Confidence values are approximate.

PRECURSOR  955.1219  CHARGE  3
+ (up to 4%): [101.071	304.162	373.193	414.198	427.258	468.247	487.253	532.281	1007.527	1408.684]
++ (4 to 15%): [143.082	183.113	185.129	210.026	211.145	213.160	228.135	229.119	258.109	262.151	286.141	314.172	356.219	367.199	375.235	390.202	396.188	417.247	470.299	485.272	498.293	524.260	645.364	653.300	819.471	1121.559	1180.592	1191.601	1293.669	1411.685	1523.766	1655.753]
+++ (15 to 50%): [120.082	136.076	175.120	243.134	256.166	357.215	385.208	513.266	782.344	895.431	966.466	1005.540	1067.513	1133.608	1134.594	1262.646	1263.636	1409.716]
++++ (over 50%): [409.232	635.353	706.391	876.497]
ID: GAVEGVLGYFGSASC(+57.02)DLLTALEEDPHR
Conf.: 0.99
Modified residues: carbamidomethylation on C15; Calculated mass: 2862.3494 Da; Share of listed intensity explained: 38%; Cleavages seen: 14 of 26; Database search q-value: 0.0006; Source protein: Tetratricopeptide repeat domain 5 (Tb06.26G9.40, Q587E6); Residues whose order the peaks leave open: G1-V3, E4-G5, L7-A13, S14-D16, P25-H26
Interpreted peaks:
175.120,y1
409.232,y3
524.260,y4
653.300,y5
782.344,y6
895.431,y7
966.466,y8
1067.513,y9
1180.592,y10
1293.669,y11
1655.753,y14
228.135,b3
414.198,b5
513.266,b6
396.188,b5-H2O
101.071,a2
485.272,a6
286.141,internal-VEG
314.172,internal-ALE
385.208,internal-VEGV
120.082,imm(F)
136.076,imm(Y)

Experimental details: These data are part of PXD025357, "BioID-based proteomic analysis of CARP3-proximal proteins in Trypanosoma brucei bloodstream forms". Organism(s): Trypanosoma brucei. Digested with trypsin. The experiment used Q Exactive as its mass spectrometer. Note that fragments of known charge are reported as if singly charged.